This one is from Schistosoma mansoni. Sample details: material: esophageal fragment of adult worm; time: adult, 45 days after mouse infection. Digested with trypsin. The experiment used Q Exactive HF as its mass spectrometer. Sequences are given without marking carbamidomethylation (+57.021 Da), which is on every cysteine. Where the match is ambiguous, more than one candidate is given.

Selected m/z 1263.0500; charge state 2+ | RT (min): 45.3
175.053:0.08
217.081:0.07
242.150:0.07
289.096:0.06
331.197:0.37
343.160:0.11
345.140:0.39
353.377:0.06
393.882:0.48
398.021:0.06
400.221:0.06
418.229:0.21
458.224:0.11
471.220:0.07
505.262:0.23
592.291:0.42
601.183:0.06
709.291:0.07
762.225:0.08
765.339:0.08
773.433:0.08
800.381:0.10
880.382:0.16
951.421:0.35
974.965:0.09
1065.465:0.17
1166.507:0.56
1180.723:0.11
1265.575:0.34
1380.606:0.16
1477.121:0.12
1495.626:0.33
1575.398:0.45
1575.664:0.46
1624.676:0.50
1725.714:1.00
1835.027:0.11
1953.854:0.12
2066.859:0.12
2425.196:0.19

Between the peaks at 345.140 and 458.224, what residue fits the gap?
Spacing 113.084 -> leucine or isoleucine (L/I), residue mass 113.084.

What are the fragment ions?
1725.714 y_16; 1166.507 y_11; 1624.676 y_15; 592.291 y_6; 345.140 b_3; 331.197 y_3; 951.421 y_9; 1265.575 y_12; 1495.626 y_14; 505.262 y_5; 418.229 y_4; 1065.465 y_10; 1380.606 y_13; 880.382 y_8; 1953.854 y_18; 343.160 int. LND; 458.224 b_4; 800.381 b_7; 471.220 int. QLND; 217.081 b_2; 242.150 int. QL; 289.096 int. CQ; 400.221 y_4-H2O

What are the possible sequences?
SEQLNDLTEDDVTNACQSSSPSK
Certainty: 99%